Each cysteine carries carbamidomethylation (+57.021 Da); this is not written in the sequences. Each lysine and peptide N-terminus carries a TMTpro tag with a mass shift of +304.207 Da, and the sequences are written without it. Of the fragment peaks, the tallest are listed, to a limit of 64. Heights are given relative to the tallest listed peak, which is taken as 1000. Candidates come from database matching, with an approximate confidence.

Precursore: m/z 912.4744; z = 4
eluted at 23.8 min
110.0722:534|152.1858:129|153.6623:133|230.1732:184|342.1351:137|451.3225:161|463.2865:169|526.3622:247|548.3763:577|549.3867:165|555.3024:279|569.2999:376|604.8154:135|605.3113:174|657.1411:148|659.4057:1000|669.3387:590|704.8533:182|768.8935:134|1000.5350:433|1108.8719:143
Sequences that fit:
- ASPVPEDHAEAAGAEQGGESTEGNAKPK 90%
Modified residues: only the fixed ones | Elemental formula: C136[13C]21H251N37[15N]6O55 | Theoretical neutral mass: 3645.8692 Da | Precursor error: -0.2 ppm | Matched intensity: 78% | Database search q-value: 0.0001 | Protein: Opioid growth factor receptor-like protein 1 (Ogfrl1, Q8VE52) | Taxon: Mus musculus | Precursor neutral mass: 3645.868 Da
Annotation:
| m/z | ion |
|---|---|
| 110.07 | H immonium |
| 451.32 | y1 |
| 463.29 | b2 |
| 526.36 | y4 2+ |
| 548.38 | y2 |
| 569.30 | b8 2+ |
| 604.82 | b9 2+ |
| 605.31 | b9 2+ 13C |
| 659.41 | b4 |
| 669.34 | b10 2+ |
| 704.85 | b11 2+ |
| 768.89 | b13 2+ |
| 1000.54 | b7 |

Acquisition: Taxon: Mus musculus. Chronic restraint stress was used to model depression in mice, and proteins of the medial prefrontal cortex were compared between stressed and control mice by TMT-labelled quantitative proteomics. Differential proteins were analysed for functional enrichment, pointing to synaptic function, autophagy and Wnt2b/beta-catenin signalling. Sample details: material: medial prefrontal cortex. Protease: trypsin. Acquired on Orbitrap Fusion Lumos.